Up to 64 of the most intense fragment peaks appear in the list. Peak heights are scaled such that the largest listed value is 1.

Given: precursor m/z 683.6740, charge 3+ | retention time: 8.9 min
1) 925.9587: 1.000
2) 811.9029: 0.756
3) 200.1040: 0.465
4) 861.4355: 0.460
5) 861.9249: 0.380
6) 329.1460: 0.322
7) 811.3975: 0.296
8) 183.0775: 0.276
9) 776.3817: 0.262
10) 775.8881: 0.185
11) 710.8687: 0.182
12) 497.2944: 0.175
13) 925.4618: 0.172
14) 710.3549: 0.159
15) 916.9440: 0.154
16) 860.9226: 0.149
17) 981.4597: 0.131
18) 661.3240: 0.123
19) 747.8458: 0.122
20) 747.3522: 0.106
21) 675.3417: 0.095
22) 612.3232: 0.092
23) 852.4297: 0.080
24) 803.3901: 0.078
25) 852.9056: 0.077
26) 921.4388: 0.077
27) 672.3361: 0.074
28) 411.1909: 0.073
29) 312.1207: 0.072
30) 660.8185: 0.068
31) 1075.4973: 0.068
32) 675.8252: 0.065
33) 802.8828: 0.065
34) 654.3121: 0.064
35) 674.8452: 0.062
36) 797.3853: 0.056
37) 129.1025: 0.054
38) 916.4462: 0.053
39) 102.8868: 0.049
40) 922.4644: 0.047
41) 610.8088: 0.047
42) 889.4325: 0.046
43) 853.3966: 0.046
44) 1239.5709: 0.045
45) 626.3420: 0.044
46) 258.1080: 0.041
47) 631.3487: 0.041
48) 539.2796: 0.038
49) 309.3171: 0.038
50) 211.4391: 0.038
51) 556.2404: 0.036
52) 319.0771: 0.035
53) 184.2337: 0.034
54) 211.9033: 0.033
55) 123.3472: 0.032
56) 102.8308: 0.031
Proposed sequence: AQEVAMVNERPPDDGHRK
Confidence: 0.99
Modifications: none
Theoretical neutral mass: 2047.9858 Da
Precursor mass error: +7.0 ppm
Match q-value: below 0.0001
Protein: Cysteine-rich secretory protein family (DEACI_1628, A0A8S0Y2M1)
Protein positions: 177-194
Neutral mass: 2048.000 Da
Order not shown by the fragments: A1-Q2, N8-E9, P11-D13, G15-K18
Annotated peaks: 129.1025 y1-H2O, 183.0775 b2-NH3, 200.1040 b2, 312.1207 b3-NH3, 329.1460 b3, 411.1909 b4-NH3, 497.2944 y4, 539.2796 y9++, 612.3232 y5, 660.8185 y11++, 710.3549 y12++, 775.8881 y13++, 802.8828 y14-NH3++, 803.3901 y14-NH3++ isotope, 811.3975 y14++, 852.4297 y15-NH3++, 860.9226 y15++, 916.4462 y16-H2O++, 916.9440 y16-NH3++, 921.4388 y8, 925.4618 y16++

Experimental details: Organism: Acididesulfobacillus acetoxydans. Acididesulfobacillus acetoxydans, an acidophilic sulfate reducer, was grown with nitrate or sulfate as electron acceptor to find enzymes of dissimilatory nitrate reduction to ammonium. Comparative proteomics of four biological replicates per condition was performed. Recorded for this sample: strain: DSM 29876; material: cells; medium: anoxic basal medium with glycerol and yeast extract; time: mid-exponential phase; treatment: nitrate as electron acceptor (20 mM nitrate). Protease: trypsin. The spectra come from Orbitrap Exploris 480, and fragmentation was by HCD.